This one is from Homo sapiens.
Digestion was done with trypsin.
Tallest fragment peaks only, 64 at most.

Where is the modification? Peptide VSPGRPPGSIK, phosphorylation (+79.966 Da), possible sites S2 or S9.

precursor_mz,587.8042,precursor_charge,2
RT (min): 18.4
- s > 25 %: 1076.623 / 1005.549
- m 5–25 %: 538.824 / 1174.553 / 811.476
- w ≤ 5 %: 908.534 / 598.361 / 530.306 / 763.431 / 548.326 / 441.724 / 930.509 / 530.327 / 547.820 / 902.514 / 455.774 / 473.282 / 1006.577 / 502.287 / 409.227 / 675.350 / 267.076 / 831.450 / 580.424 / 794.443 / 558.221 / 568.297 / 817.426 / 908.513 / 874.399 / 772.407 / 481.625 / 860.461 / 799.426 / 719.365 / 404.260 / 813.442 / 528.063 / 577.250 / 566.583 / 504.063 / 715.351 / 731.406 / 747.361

It is on S2, making the peptide VS(+79.97)PGRPPGSIK. y6+ at 598.361, y8+ at 811.476 and y9+ at 908.534 can be explained by S2 but not by S9.

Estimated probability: 0.99
Fragment annotation: y6+ 598.361, y8+ 811.476, y9+ 908.534, b2+ 267.076, b5+ 577.250, y8-NH3+ 794.443, b9-H3PO4+ 817.426, b9-H3PO4++ 409.227, b10-H3PO4+ 930.509, precursor-H3PO4++ 538.824